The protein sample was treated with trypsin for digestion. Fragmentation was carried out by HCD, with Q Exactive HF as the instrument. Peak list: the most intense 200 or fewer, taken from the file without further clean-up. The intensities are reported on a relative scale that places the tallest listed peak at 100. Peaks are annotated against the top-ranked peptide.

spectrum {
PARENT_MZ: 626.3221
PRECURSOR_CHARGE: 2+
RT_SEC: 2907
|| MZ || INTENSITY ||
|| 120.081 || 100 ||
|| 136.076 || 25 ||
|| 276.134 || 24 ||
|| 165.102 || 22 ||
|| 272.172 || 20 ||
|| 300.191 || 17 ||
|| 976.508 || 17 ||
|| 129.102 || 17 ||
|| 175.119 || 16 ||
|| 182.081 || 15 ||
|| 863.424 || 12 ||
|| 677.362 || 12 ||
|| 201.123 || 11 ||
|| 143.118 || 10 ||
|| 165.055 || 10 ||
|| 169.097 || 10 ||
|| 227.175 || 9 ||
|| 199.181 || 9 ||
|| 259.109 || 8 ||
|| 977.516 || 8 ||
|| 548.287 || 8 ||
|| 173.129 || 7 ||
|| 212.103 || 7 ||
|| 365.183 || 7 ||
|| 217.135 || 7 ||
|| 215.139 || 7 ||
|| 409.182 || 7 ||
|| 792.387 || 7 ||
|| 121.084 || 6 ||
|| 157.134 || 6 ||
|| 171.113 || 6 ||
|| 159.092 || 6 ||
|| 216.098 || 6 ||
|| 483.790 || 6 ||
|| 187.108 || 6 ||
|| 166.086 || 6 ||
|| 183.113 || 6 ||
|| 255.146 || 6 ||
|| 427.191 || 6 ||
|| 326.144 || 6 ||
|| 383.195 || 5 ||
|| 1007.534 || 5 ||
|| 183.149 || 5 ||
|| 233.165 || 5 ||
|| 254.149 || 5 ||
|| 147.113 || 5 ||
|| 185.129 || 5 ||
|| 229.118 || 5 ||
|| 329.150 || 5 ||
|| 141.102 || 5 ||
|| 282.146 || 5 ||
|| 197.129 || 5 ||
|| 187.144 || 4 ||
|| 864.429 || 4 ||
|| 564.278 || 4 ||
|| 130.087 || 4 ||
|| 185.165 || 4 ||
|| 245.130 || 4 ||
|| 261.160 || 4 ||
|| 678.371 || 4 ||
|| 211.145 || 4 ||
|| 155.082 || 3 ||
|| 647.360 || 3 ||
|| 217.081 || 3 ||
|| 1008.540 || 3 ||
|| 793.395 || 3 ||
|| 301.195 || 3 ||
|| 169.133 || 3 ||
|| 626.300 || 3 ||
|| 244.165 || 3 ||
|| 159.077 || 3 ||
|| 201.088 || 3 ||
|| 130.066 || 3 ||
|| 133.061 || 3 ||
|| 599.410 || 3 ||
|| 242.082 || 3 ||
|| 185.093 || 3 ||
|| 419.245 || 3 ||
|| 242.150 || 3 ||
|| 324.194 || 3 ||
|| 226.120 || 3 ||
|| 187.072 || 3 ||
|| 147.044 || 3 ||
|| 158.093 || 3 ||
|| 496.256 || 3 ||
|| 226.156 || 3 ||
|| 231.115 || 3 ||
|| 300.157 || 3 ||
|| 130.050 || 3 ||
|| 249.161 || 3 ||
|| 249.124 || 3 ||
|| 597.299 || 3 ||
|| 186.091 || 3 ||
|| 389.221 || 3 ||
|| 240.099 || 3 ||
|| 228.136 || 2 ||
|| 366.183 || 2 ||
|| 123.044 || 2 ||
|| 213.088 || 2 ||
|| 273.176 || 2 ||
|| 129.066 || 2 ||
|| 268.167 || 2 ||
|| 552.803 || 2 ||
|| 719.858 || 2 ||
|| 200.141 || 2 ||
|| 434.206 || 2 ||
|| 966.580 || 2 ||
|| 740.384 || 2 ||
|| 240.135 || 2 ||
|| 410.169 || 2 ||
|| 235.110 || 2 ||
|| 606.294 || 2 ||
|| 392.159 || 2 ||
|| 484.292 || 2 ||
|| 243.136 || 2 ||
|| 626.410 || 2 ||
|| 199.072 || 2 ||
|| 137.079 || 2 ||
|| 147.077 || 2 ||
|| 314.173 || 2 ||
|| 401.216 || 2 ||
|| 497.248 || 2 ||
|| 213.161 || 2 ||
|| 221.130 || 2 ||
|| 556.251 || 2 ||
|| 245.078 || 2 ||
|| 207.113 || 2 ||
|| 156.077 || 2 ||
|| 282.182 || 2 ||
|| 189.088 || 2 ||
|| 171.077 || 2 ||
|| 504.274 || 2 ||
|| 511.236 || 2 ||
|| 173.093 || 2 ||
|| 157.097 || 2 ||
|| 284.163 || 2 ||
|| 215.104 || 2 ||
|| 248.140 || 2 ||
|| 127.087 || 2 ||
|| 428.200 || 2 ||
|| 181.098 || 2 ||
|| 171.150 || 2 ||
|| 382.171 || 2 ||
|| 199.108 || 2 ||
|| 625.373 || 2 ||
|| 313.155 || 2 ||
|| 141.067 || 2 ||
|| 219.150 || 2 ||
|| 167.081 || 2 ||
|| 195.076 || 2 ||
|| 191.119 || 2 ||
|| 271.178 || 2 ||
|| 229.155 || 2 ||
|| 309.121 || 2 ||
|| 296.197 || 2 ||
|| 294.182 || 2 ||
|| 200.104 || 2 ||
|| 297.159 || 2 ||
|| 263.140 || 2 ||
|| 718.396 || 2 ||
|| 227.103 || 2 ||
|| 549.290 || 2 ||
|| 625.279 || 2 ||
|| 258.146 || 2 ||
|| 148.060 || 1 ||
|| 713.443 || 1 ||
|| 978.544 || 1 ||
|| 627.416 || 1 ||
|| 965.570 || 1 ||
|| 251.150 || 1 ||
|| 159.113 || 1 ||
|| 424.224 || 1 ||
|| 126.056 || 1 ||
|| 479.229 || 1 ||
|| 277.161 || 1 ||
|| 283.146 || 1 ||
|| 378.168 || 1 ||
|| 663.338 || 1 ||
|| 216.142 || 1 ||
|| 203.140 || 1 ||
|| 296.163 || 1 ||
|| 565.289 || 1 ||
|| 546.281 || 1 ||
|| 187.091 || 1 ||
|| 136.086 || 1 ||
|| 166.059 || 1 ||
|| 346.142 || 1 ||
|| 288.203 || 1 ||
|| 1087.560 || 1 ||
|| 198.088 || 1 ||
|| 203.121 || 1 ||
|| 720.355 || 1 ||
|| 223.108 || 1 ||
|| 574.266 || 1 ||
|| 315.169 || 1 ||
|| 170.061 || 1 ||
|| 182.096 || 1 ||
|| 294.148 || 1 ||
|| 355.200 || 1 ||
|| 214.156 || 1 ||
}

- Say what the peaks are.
  immonium F = 120.081 | immonium F 13C = 121.084 | immonium Y = 136.076 | immonium Y 13C = 137.079 | y1-NH3 = 158.093 | y1 = 175.119 | a2 = 248.140 | y2-NH3 = 255.146 | b2-NH3 = 259.109 | y2 = 272.172 | y2 13C = 273.176 | b2 = 276.134 | int(LAD) = 300.157 | b3 = 389.221 | y3 = 401.216 | y4 = 564.278 | y5 = 677.362 | y5 13C = 678.371 | y6 = 792.387 | y6 13C = 793.395 | y7 = 863.424 | y7 13C = 864.429 | y8 = 976.508 | y8 13C = 977.516

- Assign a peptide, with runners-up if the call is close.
  FQLADLYEPR
Confidence: 99%

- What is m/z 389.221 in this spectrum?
  That peak, m/z 389.221, is b3: the first 3 residues (FQL), charge 1+.